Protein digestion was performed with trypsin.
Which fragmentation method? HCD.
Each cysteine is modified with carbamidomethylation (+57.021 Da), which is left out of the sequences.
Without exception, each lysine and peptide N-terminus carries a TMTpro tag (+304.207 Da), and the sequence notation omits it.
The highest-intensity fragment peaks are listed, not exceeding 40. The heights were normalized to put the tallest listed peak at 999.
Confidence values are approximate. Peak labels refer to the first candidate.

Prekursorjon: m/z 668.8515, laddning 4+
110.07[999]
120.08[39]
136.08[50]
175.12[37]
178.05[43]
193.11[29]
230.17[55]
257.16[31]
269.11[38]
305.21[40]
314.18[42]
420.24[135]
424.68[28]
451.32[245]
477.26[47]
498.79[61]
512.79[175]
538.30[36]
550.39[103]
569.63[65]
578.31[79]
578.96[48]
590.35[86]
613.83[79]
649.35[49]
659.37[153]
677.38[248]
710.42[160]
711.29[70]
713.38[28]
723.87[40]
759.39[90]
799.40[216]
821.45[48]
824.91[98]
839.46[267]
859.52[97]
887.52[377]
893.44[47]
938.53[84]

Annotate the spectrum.
451.32 (y1), 550.39 (y2), 710.42 (y3), 839.46 (y4), 938.53 (y5), 538.30 (y6^2), 723.87 (y10^2), 759.39 (y11^2), 824.91 (y12^2), 893.44 (y13^2), 420.24 (b1), 477.26 (b2), 590.35 (b3), 677.38 (b4), 887.52 (b6), 512.79 (b7^2), 578.31 (b8^2), 613.83 (b9^2), 649.35 (b10^2), 713.38 (b11^2), 799.40 (b13^2), 578.96 (b14^3), 821.45 (y4-18), 659.37 (b4-18), 859.52 (a6), 269.11 (int HM), 110.07 (Imm-H), 305.21 (intact tag)

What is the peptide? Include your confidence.
N[+0.9840]GLSPLHMAAQGDHVECVK (99%)

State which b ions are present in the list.
b1, b2, b3, b4, b6, b7, b8, b9, b10, b11, b13 and b14.

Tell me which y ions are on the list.
y1, y2, y3, y4, y5, y6, y10, y11, y12 and y13.

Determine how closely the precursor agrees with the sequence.
theoretical_mz=668.8500; error=+2.3 ppm.

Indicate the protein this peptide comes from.
Ankyrin-2 (Ank2, Q8C8R3, Mus musculus), residues 331 to 349.